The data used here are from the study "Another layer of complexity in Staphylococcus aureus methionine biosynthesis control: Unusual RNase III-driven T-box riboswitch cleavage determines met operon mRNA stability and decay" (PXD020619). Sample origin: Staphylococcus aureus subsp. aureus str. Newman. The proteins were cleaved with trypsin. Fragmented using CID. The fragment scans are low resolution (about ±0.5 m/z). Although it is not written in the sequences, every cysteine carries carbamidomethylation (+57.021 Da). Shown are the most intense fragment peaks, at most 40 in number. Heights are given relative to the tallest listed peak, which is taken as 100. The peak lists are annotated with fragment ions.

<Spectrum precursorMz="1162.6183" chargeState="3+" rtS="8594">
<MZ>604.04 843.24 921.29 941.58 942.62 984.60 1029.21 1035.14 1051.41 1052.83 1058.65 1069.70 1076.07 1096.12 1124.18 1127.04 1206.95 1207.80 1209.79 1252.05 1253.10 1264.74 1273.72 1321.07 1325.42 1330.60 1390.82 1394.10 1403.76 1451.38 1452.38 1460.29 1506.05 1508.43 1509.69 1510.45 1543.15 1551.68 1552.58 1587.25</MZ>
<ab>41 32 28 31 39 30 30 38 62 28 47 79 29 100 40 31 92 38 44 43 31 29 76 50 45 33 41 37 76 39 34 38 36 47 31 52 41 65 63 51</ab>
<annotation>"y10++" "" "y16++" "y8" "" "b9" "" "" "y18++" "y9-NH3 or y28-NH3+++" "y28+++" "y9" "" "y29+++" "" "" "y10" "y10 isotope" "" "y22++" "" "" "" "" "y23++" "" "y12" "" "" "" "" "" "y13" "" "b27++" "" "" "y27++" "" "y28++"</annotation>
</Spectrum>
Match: VTIASNDK[Label:13C(6)15N(2)]FNASEFLTSFDALHQLFIVSQVK[Label:13C(6)15N(2)], probability 90%
Modified residues: a heavy SILAC label on K8 and a heavy SILAC label on K31; Chemical formula: C147[13C]12H245N35[15N]4O48; Monoisotopic mass: 3484.8213 Da; Precursor error: +3.4 ppm; Matched intensity: 49%; Bonds covered: 13 of 30; Source protein: Isoleucine--tRNA ligase (ileS, A6QG93); Protein positions: 829-859; Species: Staphylococcus aureus